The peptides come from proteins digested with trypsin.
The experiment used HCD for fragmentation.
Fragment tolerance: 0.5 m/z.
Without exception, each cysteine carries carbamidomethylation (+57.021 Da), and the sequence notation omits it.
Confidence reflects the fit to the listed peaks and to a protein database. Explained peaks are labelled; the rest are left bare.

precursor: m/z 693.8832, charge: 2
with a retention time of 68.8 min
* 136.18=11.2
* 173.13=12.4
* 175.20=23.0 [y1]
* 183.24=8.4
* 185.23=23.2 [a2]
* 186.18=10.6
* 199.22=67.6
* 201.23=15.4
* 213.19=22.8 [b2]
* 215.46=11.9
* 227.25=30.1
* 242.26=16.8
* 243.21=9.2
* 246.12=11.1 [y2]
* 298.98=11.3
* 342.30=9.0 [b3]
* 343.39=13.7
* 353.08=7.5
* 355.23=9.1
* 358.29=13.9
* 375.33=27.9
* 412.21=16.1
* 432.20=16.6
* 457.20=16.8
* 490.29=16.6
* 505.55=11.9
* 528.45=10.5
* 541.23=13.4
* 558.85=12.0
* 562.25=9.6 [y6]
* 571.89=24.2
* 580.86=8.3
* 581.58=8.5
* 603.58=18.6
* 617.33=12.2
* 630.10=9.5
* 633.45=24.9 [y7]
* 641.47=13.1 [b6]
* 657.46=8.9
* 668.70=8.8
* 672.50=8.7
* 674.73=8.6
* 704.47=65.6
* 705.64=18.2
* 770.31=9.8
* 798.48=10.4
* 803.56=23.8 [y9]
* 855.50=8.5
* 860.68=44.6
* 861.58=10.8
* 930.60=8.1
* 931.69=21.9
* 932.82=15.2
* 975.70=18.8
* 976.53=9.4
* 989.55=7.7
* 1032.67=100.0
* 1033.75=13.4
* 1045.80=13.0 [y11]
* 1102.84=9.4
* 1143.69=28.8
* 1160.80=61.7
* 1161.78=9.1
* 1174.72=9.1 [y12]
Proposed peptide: VIELQ[+0.9840]GIAGTSAAR
How sure: 90%
Molecular formula: C59H103N17O21 | Share of listed intensity explained: 16% | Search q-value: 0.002 | Stretches of unproven order: V1-I2, L4-Q5, G9-A12